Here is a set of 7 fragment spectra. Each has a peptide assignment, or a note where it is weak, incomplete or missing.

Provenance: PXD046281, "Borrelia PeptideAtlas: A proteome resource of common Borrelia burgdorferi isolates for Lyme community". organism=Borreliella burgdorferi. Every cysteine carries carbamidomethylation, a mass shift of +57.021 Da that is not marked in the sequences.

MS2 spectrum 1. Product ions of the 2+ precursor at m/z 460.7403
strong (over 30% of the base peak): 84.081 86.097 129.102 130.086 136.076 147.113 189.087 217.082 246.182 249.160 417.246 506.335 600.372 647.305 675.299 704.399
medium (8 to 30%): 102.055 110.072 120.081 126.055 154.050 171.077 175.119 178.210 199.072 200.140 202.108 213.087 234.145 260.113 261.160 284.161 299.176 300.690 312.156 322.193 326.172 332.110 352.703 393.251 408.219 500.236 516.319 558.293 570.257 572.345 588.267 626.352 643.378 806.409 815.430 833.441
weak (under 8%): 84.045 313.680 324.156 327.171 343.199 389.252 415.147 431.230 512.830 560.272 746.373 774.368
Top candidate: TN(+0.98)KN(+0.98)TNVK, 0.65; TN(+0.98)KNTN(+0.98)VK, 0.25
The site of the modification is ambiguous.
Peak labels for the leading candidate:
| m/z | ion |
|---|---|
| 84.08 | K-NH3 immonium |
| 129.10 | y1-H2O |
| 130.09 | y1-NH3 |
| 147.11 | y1 |
| 189.09 | a2 |
| 199.07 | b2-H2O |
| 217.08 | b2 |
| 246.18 | y2 |
| 327.17 | b3-H2O |
| 343.20 | y3-NH3 |
| 352.70 | y6++ |
| 558.29 | y5-H2O |
| 647.31 | a6 |
| 675.30 | b6 |
| 704.40 | y6 |
| 746.37 | a7 |
| 774.37 | b7 |

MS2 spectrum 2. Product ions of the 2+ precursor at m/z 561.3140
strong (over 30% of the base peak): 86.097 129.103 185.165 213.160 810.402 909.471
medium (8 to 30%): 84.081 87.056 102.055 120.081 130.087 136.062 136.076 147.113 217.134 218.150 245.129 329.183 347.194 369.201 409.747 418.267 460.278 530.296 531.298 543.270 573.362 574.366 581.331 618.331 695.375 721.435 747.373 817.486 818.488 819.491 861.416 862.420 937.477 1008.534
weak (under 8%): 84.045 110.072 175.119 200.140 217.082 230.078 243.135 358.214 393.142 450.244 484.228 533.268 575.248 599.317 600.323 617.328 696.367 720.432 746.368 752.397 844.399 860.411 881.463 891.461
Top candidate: IVVN(+0.98)NYSLAK, 0.85; IVVNN(+0.98)YSLAK, 0.15
The site of the modification is ambiguous.
Modified residues: deamidation on N4
Elemental formula: C51H84N12O16
Mass error: +0.6 ppm
Order not fixed by the main ion series: S7-L8
Peak labels for the leading candidate:
| m/z | ion |
|---|---|
| 84.08 | K-NH3 immonium |
| 86.10 | L/I immonium |
| 87.06 | N immonium |
| 129.10 | y1-H2O |
| 130.09 | y1-NH3 |
| 136.08 | Y immonium |
| 147.11 | y1 |
| 185.17 | a2 |
| 200.14 | y2-H2O |
| 213.16 | b2 |
| 218.15 | y2 |
| 230.08 | internal N(+0.98)N |
| 393.14 | internal N(+0.98)NY |
| 418.27 | y4 |
| 581.33 | y5 |
| 695.38 | y6 |
| 696.37 | y6 13C |
| 810.40 | y7 |
| 891.46 | y8-H2O |
| 909.47 | y8 |
| 1008.53 | y9 |

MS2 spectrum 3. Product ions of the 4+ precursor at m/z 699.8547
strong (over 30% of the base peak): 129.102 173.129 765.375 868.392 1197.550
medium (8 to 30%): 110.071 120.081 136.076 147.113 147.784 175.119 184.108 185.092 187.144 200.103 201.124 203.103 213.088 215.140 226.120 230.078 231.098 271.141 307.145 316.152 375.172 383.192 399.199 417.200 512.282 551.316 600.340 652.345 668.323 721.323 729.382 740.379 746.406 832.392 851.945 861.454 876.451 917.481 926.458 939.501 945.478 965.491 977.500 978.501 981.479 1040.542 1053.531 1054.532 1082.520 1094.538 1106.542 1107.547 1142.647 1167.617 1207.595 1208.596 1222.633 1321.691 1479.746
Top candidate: M(+15.99)NIKEEAIETEGIVKESLPNTMFR picked at isotope +1, 0.99
Modified residues: oxidation on M1
Elemental formula: C120H199N31O41S2
Order not fixed by the main ion series: M1-I3, K4-A7, T10-E11, G12-I13, S17-L18, N20-F23
Peak labels:
| m/z | ion |
|---|---|
| 120.08 | F immonium |
| 175.12 | y1 |
| 375.17 | b3 |
| 383.19 | y6++ |
| 652.35 | y11-H2O++ |
| 668.32 | y5 |
| 746.41 | y13++ |
| 765.38 | y6 |
| 832.39 | b7 |
| 861.45 | y15++ |
| 917.48 | a8 |
| 945.48 | b8 |
| 965.49 | y8 |
| 1094.54 | y9 |
| 1222.63 | y10 |
| 1321.69 | y11 |

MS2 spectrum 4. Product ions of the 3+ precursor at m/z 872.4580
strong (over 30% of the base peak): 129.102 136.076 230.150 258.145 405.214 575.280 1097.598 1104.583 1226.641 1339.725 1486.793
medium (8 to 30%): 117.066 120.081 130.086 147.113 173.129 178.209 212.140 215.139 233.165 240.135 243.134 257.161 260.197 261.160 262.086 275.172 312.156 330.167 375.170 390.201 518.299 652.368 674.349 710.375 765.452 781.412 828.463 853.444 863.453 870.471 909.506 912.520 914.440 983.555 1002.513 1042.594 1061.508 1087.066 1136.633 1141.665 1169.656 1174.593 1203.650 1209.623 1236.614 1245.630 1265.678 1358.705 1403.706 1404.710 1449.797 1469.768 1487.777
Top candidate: not identified

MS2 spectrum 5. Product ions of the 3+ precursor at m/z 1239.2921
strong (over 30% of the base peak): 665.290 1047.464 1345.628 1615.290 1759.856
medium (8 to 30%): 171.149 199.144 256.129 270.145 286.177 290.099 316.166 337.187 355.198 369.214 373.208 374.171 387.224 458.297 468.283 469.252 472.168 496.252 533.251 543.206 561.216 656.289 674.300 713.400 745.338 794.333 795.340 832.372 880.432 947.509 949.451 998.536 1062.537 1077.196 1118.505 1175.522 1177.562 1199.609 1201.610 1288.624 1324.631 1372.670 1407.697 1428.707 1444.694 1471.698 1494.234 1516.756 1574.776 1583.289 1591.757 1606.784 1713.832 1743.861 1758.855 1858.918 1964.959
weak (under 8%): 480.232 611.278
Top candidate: no confident match

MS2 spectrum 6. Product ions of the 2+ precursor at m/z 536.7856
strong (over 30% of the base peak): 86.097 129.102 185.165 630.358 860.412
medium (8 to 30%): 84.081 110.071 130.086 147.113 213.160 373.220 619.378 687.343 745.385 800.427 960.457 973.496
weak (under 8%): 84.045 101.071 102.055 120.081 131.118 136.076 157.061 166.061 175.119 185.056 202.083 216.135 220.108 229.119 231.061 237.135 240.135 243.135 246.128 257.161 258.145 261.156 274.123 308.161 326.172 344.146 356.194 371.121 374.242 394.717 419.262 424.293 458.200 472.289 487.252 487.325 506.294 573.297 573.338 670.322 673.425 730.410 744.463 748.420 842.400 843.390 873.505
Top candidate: VLN(+0.98)DGTVPTR, 0.99
Modified residues: deamidation on N3
Elemental formula: C45H77N13O17
Mass error: +0.6 ppm
Order not fixed by the main ion series: P8-T9
Peak labels:
| m/z | ion |
|---|---|
| 86.10 | L/I immonium |
| 175.12 | y1 |
| 185.17 | a2 |
| 213.16 | b2 |
| 229.12 | internal LN(+0.98) |
| 231.06 | internal N(+0.98)D |
| 240.14 | internal GTV-H2O |
| 258.15 | internal GTV |
| 344.15 | internal LN(+0.98)D |
| 356.19 | y3-NH3 |
| 373.22 | y3 |
| 472.29 | y4 |
| 487.25 | y9++ |
| 573.34 | y5 |
| 630.36 | y6 |
| 745.39 | y7 |
| 842.40 | y8-H2O |
| 843.39 | y8-NH3 |
| 860.41 | y8 |
| 973.50 | y9 |

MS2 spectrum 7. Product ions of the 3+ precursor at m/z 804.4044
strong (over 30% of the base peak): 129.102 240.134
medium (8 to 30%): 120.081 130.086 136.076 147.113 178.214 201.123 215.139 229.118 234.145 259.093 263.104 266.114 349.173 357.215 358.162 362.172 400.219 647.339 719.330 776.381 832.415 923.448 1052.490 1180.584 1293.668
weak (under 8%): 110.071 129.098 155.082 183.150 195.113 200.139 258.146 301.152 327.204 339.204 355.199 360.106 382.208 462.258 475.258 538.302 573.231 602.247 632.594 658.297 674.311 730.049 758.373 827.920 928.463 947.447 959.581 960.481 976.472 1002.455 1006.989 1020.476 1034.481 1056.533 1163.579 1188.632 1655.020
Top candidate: (+42.01)-EKVEEVFDVIKEFEGQIDSK picked at isotope +1, 0.98
Modified residues: acetylation on the N-terminus
Elemental formula: C108H168N24O38
Order not fixed by the main ion series: E1-V6, F7-V9, G15-Q16
Peak labels:
| m/z | ion |
|---|---|
| 120.08 | F immonium |
| 129.10 | y1-H2O |
| 130.09 | y1-NH3 |
| 147.11 | y1 |
| 234.15 | y2 |
| 339.20 | internal KVE-H2O |
| 349.17 | y3 |
| 357.22 | internal KVE |
| 358.16 | internal VEE |
| 362.17 | internal VFD |
| 462.26 | y4 |
| 475.26 | internal FDVI |
| 647.34 | y6 |
| 758.37 | y7-H2O |
| 776.38 | y7 |
| 827.92 | y14++ |
| 923.45 | y8 |
| 1034.48 | y9-H2O |
| 1052.49 | y9 |
| 1180.58 | y10 |
| 1293.67 | y11 |